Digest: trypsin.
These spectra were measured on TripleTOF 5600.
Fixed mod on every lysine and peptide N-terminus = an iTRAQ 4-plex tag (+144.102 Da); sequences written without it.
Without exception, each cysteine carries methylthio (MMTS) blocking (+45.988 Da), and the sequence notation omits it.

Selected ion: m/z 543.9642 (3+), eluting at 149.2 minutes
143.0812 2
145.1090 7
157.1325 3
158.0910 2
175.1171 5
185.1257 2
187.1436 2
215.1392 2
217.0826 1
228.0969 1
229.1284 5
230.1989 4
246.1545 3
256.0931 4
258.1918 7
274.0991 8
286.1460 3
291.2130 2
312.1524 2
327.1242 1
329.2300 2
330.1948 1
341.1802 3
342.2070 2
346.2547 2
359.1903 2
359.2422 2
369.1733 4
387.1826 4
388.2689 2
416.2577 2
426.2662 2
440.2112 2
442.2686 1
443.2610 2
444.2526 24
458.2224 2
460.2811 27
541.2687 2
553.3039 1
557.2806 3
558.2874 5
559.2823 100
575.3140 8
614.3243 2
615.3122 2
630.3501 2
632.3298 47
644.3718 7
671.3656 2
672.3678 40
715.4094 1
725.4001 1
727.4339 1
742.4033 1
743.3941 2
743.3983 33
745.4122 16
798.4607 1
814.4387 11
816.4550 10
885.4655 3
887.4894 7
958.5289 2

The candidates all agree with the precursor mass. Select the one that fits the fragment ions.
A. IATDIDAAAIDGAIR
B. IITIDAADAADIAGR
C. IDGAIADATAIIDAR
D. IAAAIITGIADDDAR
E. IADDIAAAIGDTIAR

E fits best.

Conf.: 0.99
Interpreted peaks: 559.2823 -> b4, 632.3298 -> y6, 672.3678 -> b5, 743.3983 -> b6, 460.2811 -> y4, 444.2526 -> b3, 745.4122 -> y7, 814.4387 -> b7, 816.4550 -> y8, 575.3140 -> y5, 274.0991 -> int GDT, 644.3718 -> a5, 887.4894 -> y9, 145.1090 -> intact tag, 258.1918 -> b1, 175.1171 -> y1, 558.2874 -> y5-NH3, 229.1284 -> y2-NH3, 230.1989 -> a1, 387.1826 -> int IGDT, 256.0931 -> int GDT-H2O, 885.4655 -> b8, 246.1545 -> y2, 157.1325 -> int IA-CO, 329.2300 -> b2, 416.2577 -> a3, 359.2422 -> y3, 614.3243 -> y6-H2O, 615.3122 -> y6-NH3, 187.1436 -> int TI-CO, 158.0910 -> y1-NH3, 958.5289 -> y10, 541.2687 -> b4-H2O, 143.0812 -> int AA, 443.2610 -> y4-NH3, 215.1392 -> int TI, 342.2070 -> y3-NH3, 185.1257 -> int IA, 715.4094 -> a6, 217.0826 -> int DT, 725.4001 -> b6-H2O, 798.4607 -> y8-H2O, 442.2686 -> y4-H2O